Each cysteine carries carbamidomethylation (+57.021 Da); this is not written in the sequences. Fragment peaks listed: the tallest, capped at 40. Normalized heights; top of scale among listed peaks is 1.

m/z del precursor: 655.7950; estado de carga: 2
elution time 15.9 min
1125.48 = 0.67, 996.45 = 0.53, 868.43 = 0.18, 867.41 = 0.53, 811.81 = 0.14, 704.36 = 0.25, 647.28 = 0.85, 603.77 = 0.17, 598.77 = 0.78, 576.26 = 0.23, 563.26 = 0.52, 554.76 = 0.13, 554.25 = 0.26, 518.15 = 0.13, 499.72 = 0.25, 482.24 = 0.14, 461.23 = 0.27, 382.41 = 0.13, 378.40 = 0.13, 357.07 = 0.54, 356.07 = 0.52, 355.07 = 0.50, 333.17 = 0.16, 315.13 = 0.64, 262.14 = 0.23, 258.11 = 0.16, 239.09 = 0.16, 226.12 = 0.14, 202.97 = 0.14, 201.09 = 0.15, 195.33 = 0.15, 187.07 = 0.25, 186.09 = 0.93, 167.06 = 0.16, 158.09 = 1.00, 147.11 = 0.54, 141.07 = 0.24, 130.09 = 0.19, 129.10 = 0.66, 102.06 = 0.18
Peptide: NAEQ(deam)YKDQADK, 0.99
PTMs: deamidation on Q4
Formula: C54H83N15O23
Precursor mass error: -2.4 ppm
Share of listed intensity explained: 66%
Bond coverage: 10 of 10
Protein match: Myosin-9 (MYH9, P35579)
Position in protein: 1857-1867
Species: Homo sapiens
Order not shown by the fragments: none
Ions assigned: 158.09: a2 | 186.09: b2 | 647.28: precursor-NH3 2+ | 598.77: y10 2+ | 129.10: y1-H2O | 315.13: b3 | 147.11: y1 | 867.41: y7 | 996.45: y8 | 563.26: y9 2+ | 461.23: y4 | 554.25: y9-H2O 2+ | 704.36: y6 | 187.07: internal AD | 262.14: y2 | 576.26: y5 | 130.09: y1-NH3 | 102.06: Imm-E | 333.17: y3 | 201.09: internal AE

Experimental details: Taxon: Homo sapiens. The sample: strain: HUVEC; material: endothelial cell lysate immunoprecipitate; genotype: p130Cas 15F mutant overexpression; treatment: VEGF; time: 60 min; extract: p130Cas IP; method: nanoLC-MS/MS Q Exactive, label-free DDA. Digest: trypsin. Method used for fragmentation: HCD.